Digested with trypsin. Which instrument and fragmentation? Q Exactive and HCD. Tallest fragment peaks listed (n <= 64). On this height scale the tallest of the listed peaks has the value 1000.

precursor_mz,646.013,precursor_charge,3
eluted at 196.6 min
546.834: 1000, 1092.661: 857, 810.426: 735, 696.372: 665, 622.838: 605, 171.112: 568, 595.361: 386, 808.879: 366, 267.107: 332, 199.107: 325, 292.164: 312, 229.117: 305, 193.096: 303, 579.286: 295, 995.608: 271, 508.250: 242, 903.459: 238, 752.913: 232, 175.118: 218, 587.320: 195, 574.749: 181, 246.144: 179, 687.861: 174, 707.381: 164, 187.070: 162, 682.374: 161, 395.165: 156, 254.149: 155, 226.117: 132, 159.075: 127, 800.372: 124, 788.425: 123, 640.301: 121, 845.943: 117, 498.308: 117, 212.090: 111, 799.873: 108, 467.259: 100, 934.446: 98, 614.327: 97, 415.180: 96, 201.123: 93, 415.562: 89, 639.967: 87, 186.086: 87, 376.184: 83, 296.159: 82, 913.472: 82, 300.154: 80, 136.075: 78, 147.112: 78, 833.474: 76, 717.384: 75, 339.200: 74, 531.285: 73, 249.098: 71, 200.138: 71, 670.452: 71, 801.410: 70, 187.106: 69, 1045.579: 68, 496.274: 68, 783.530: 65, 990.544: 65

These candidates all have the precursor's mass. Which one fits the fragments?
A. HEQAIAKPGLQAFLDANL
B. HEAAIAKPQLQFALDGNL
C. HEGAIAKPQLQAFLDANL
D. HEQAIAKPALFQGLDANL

Answer: C

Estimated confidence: 0.99
Marked peaks: y2-NH3 at 229.117 | y2 at 246.144 | b2-H2O at 249.098 | b2 at 267.107 | y3-NH3 at 300.154 | int PQL at 339.200 | int FLD at 376.184 | b4 at 395.165 | y4-NH3 at 415.180 | int PQLQ at 467.259 | b5 at 508.250 | b6 at 579.286 | b11^2 at 587.320 | b12-NH3^2 at 614.327 | b12^2 at 622.838 | b13-NH3^2 at 687.861 | b13^2 at 696.372 | b7 at 707.381 | b14^2 at 752.913 | b15^2 at 810.426 | b16^2 at 845.943 | b10 at 1045.579
Further peaks fit a co-eluting peptide: TPPPDLPSLLLK, charge 2, m/z 645.89; its peaks: y1 at 147.112 | b2 at 199.107 | b3 at 296.159 | y7 at 783.530 | y9 at 995.608 | y10 at 1092.661